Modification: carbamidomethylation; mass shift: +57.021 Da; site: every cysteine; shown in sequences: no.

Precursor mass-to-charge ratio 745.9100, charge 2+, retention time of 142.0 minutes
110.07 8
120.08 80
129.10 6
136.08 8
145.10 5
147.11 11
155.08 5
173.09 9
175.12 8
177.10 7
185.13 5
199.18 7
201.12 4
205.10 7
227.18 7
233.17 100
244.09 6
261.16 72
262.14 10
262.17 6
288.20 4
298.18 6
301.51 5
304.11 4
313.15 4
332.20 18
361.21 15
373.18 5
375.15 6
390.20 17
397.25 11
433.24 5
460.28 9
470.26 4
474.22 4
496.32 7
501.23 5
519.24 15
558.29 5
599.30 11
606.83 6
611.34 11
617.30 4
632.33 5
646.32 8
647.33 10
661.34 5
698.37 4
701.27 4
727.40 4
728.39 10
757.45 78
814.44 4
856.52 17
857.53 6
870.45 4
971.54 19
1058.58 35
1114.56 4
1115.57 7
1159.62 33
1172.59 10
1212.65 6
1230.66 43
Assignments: 147.11 (y1+); 262.14 (y2+); 361.21 (y3+); 460.28 (y4+); 757.45 (y7+); 856.52 (y8+); 971.54 (y9+); 1058.58 (y10+); 1159.62 (y11+); 1230.66 (y12+); 261.16 (b2+); 332.20 (b3+); 433.24 (b4+); 129.10 (y1-H2O+); 1212.65 (y12-H2O+); 606.83 (y12-H2O++); 617.30 (b6-H2O+); 233.17 (a2+); 145.10 (internal-AT-CO); 155.08 (internal-AT-H2O); 173.09 (internal-AT); 185.13 (internal-LA); 201.12 (internal-SL); 298.18 (internal-PSL); 304.11 (internal-TSD); 375.15 (internal-ATSD); 397.25 (internal-VPSL); 496.32 (internal-PSLVV); 611.34 (internal-PSLVVD); 120.08 (F immonium)
Peptide call: FLATSDVPSLVVDK [near certain, 99%]
Modifications: none
Elemental formula: C68H111N15O22
Precursor error: +1.8 ppm
Cleavages seen: 10 of 13
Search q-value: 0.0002
Neutral mass: 1489.805 Da
Order taken from the database: F1-L2, P8-L10

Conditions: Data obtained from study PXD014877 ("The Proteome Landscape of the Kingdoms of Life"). Proteolytic enzyme: trypsin. How were the spectra acquired? On Q Exactive, using HCD.